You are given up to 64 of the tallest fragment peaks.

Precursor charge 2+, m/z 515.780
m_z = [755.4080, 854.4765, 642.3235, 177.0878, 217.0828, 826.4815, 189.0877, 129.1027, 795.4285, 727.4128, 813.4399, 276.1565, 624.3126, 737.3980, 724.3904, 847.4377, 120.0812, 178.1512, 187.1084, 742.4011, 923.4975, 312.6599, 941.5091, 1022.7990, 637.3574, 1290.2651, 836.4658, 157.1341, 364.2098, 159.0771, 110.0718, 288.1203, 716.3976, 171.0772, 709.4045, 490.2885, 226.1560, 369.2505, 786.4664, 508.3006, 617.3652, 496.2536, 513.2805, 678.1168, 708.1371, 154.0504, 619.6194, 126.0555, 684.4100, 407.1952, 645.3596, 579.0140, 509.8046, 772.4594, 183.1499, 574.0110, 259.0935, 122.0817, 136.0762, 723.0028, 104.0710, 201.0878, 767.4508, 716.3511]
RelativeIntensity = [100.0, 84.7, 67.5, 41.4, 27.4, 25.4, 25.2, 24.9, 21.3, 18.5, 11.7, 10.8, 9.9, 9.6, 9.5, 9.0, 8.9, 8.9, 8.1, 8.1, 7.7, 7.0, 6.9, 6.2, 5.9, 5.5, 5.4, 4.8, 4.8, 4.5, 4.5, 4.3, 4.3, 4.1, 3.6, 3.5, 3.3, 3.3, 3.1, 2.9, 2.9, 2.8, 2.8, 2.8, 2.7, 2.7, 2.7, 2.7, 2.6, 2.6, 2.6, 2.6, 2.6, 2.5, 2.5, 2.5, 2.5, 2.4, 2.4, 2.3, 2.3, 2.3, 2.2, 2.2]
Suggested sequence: EERVQIVSA - near certain, 99%
Molecular formula: C43H75N13O16; Intensity explained: 60%; Bonds covered: 5 of 8; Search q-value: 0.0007; Protein: NFX1-type zinc finger-containing protein 1 (ZNFX1, Q9P2E3); Position in protein: 1830-1838; Protein's organism: Homo sapiens
Annotation: 159.08 = y(2)-H2O; 177.09 = y(2); 187.11 = int VS; 259.09 = b(2); 276.16 = y(3); 312.66 = b(5)-H2O^2; 496.25 = b(4)-H2O; 513.28 = int ERVQ; 624.31 = b(5)-H2O; 642.32 = b(5); 727.41 = a(6); 737.40 = b(6)-H2O; 755.41 = b(6); 826.48 = a(7); 836.47 = b(7)-H2O; 854.48 = b(7); 923.50 = b(8)-H2O; 941.51 = b(8)

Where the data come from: Species sampled: Homo sapiens. Immunopeptidomics of HLA class I peptides from HCT116 colon cancer cells treated with the PRMT5 inhibitor T1-44 or DMSO vehicle. The aim is to find retained-intron-derived peptides presented on MHC class I after PRMT5 inhibition. Experimental condition: strain: HCT116; material: colon cancer cells. The peptides were measured without protease digestion. The data come from Orbitrap Fusion Lumos.